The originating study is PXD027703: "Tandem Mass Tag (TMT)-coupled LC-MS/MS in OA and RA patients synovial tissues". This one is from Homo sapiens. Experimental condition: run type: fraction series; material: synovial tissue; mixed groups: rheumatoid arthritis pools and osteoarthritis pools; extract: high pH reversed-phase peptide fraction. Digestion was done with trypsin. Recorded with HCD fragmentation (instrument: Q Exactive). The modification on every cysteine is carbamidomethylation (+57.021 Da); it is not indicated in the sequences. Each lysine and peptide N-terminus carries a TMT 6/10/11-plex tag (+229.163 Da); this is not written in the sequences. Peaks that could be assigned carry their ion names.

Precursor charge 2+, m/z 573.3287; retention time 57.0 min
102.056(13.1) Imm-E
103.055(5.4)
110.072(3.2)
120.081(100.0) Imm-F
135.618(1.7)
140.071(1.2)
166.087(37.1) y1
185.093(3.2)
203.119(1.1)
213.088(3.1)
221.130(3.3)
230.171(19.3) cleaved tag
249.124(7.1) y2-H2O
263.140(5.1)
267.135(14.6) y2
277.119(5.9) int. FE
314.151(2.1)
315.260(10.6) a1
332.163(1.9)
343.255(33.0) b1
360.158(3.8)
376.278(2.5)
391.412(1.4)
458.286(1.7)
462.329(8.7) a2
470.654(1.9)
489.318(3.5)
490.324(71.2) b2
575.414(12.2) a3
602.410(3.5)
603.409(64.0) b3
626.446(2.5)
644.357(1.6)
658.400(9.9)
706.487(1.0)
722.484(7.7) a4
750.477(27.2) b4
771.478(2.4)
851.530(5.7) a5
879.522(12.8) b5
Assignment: LFIFETF (firm, 99%)
Modified residues: only the fixed ones; Chemical formula: C56[13C]4H85N8[15N]O13; Intensity explained: 87%; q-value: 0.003; Protein: Eukaryotic translation initiation factor 3 subunit E (EIF3E, P60228); Location: 338-344; Protein's organism: Homo sapiens; Precursor neutral mass: 1144.643 Da